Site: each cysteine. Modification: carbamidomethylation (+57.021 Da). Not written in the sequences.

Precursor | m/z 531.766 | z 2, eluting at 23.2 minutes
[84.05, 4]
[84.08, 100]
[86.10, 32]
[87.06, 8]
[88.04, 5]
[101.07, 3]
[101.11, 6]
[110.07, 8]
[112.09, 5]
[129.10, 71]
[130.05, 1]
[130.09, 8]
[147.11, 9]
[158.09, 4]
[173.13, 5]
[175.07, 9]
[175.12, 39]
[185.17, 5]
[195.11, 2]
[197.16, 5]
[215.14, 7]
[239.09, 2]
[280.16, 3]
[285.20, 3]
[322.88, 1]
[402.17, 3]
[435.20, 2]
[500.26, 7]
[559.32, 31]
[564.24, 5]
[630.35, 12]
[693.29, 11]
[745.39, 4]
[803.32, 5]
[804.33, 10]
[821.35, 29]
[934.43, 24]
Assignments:
y1 +R	175.12
y3 +ME	435.20
y4 +E	564.24
y5 +E	693.29
y6 +Q	821.35
y7 +L	934.43
y1-NH3	158.09
y6-H2O²⁺	402.17
a1	101.11
immonium E-H2O	84.05
immonium K-NH3	84.08
immonium L/I	86.10
immonium Q	101.07
immonium R-NH3	112.09
Assignment: KLQEEMER - 99%
Modifications: none; Elemental formula: C43H75N13O16S; Calculated mass: 1061.5175 Da; Explained intensity: 55%; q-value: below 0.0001; Neutral mass: 1061.517 Da

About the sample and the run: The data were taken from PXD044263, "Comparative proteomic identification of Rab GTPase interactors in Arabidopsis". This sample is of Arabidopsis thaliana origin. Sample conditions: strain: Col-0; material: roots; treatment: naphthyl acetic acid; dose: 5 µM; time: 3 days after treatment (17 days growth); medium: 0.3x Murashige and Skoog, 1% sucrose, liquid; extract: anti-GFP co-immunoprecipitation of crosslinked microsomes. Cleaved with trypsin. Instrument used: Q Exactive.